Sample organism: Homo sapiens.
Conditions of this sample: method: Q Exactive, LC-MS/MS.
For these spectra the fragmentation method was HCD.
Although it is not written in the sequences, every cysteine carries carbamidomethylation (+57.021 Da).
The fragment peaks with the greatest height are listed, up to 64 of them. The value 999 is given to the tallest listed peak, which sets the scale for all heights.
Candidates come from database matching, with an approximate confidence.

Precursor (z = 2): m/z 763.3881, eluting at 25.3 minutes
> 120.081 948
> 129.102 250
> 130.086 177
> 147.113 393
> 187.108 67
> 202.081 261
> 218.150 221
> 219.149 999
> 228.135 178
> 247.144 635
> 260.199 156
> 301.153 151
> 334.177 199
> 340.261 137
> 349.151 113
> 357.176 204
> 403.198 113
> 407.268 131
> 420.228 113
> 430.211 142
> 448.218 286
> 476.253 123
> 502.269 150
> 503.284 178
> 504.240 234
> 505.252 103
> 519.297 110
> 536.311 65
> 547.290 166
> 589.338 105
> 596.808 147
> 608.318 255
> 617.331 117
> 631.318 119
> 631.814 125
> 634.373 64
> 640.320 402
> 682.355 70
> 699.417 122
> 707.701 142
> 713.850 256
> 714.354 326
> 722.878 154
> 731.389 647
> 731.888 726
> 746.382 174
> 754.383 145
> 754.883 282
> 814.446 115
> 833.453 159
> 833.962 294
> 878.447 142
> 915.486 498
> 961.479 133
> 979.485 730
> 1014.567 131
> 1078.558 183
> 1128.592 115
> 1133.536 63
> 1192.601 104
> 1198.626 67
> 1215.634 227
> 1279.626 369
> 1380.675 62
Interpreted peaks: 147.11 = y1; 218.15 = y2; 634.37 = y5; 878.45 = y7; 979.49 = y8; 1078.56 = y9; 1192.60 = y10; 596.81 = y10 2+; 1279.63 = y11; 640.32 = y11 2+; 713.85 = y12 2+; 247.14 = b2; 334.18 = b3; 448.22 = b4; 547.29 = b5; 129.10 = y1-H2O; 130.09 = y1-NH3; 699.42 = y6-CH4SO; 746.38 = y6-NH3; 814.45 = y7-CH4SO; 915.49 = y8-CH4SO; 961.48 = y8-H2O; 1215.63 = y11-CH4SO; 608.32 = y11-CH4SO 2+; 631.81 = y11-NH3 2+; 430.21 = b4-H2O; 631.32 = b6-NH3; 219.15 = a2; 420.23 = a4; 519.30 = a5; 731.39 = prec-CH4SO 2+; 754.38 = prec-H2O 2+; 754.88 = prec-NH3 2+; 202.08 = internal SN; 301.15 = internal SNV; 349.15 = internal FSN; 120.08 = imm. F; 714.35 = y12 2+ M+1; 731.89 = prec-CH4SO 2+ M+1
Peptide matches:
  VFSNVTDEM(+15.99)RIAK, high, 99%
Mods: oxidation on M9; Theoretical neutral mass: 1524.7606 Da; Protein: Aldehyde dehydrogenase 1A1 (ALDH1A1, P00352); Order taken from the database: D7-E8, M9-I11